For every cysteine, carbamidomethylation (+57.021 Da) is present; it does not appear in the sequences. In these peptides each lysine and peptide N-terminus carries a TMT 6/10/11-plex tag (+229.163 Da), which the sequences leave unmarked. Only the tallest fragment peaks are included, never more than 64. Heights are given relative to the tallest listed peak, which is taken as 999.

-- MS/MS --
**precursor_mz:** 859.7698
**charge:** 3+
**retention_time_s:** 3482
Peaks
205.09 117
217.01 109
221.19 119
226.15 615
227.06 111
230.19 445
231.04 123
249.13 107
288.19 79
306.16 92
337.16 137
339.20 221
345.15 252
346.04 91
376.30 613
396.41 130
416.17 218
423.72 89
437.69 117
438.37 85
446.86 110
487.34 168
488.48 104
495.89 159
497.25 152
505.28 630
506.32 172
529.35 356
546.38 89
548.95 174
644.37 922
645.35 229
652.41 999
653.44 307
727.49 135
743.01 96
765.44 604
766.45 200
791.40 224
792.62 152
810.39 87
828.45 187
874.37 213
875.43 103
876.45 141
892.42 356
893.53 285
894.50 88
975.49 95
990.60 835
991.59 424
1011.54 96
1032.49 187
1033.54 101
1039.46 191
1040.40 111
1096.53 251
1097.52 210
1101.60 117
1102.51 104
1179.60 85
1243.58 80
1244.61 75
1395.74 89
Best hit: DALDM[Oxidation]TFGFTDQPQLFEK (99%)
Mods: oxidation on M5
Calculated monoisotopic mass: 2576.2874 Da
Precursor mass error: +0.1 ppm
Protein match: Protein disulfide-isomerase A2 (Pdia2, D3Z6P0)
Protein positions: 199-216
Neutral mass: 2576.288 Da
Fragment matches: 652.41 = y3, 644.37 = b4, 990.60 = y6, 505.28 = y2, 376.30 = y1, 765.44 = y4, 991.59 = y6 isotope, 892.42 = b6, 529.35 = b3, 653.44 = y3 isotope, 893.53 = y5, 345.15 = b1, 1096.53 = b8, 645.35 = b4 isotope, 791.40 = b5, 416.17 = b2, 874.37 = b6-H2O, 1097.52 = b8 isotope, 766.45 = y4 isotope, 1039.46 = b7, 548.95 = b8(2+), 506.32 = y2 isotope, 487.34 = y2-H2O, 495.89 = y6(2+), 1101.60 = b17(2+) or y7-NH3, 1040.40 = b7 isotope, 875.43 = b6-H2O isotope, 1011.54 = a7, 894.50 = y5 isotope, 1243.58 = b9, 1244.61 = b9 isotope

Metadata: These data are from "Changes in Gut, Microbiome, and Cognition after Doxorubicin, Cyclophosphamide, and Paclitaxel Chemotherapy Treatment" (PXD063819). The origin of the sample is Mus musculus. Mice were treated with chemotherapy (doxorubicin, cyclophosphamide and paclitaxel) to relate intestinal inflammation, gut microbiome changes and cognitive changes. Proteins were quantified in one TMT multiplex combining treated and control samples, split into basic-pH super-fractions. Protease for the digest: trypsin. The mass spectrometer used for acquisition was Orbitrap Eclipse. The fragment scans are low resolution (about ±0.5 m/z).